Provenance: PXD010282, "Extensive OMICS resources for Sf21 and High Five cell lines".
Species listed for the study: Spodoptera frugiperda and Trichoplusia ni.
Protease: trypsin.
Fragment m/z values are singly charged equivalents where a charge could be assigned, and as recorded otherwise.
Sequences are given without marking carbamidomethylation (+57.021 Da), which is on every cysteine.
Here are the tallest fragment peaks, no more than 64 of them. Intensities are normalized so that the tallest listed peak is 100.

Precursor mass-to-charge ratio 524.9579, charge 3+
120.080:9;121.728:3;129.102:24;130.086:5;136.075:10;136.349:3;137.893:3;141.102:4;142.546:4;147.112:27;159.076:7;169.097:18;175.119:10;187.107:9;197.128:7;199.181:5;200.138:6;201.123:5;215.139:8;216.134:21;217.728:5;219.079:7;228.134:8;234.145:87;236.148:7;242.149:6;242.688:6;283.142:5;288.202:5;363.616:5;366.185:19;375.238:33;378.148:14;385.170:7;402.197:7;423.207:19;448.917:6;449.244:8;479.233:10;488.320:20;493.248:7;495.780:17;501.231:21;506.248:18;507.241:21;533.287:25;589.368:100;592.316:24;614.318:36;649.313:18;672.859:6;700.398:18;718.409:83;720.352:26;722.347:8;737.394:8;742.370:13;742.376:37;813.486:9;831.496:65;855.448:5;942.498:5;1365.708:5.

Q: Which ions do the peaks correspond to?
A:
175.12	y1
288.20	y2
375.24	y3
488.32	y4
589.37	y5
718.41	y6
831.50	y7
501.23	b4
614.32	b5
742.37	b6
855.45	b7
236.15	y4-NH3++
700.40	y6-H2O
813.49	y7-H2O
197.13	internal TL-H2O
201.12	internal LS
215.14	internal TL
242.15	internal LQ

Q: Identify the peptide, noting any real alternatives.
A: NKEELQLETLSIR
Conf.: 0.99

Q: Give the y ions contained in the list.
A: y1, y2, y3, y4, y5, y6 and y7.